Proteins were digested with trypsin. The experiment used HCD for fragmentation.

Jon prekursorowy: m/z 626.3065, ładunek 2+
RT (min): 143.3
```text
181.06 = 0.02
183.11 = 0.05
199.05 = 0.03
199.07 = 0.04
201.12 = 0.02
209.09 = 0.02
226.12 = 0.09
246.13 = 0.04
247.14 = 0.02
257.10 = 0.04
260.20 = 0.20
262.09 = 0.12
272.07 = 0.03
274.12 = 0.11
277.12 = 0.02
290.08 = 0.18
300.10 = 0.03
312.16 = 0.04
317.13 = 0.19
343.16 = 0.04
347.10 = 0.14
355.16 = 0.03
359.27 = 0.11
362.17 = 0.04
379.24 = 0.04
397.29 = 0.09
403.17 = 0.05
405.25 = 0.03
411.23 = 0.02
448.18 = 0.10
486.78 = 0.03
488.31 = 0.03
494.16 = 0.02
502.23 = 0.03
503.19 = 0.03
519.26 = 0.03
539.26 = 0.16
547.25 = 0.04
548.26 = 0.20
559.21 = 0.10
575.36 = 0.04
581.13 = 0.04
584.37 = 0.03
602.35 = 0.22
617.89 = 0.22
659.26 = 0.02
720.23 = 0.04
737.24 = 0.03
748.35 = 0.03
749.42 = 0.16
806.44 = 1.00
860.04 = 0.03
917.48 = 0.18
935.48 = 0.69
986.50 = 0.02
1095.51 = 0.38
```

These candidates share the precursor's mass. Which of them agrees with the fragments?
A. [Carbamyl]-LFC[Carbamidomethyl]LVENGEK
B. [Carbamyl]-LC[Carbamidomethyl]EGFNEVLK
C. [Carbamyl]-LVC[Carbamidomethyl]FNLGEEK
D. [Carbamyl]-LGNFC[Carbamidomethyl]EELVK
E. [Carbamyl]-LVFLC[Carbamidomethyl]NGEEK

Candidate B.

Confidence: confident
Ion assignments:
  260.20 y2+
  262.09 internal C[Carbamidomethyl]E-CO
  272.07 internal C[Carbamidomethyl]E-H2O
  290.08 internal C[Carbamidomethyl]E
  317.13 b2+
  343.16 internal NEV
  347.10 internal C[Carbamidomethyl]EG
  359.27 y3+
  448.18 internal EGFN
  488.31 y4+
  503.19 b4+
  539.26 y9-H2O++
  548.26 y9++
  602.35 y5+
  749.42 y6+
  806.44 y7+
  917.48 y8-H2O+
  935.48 y8+
  1095.51 y9+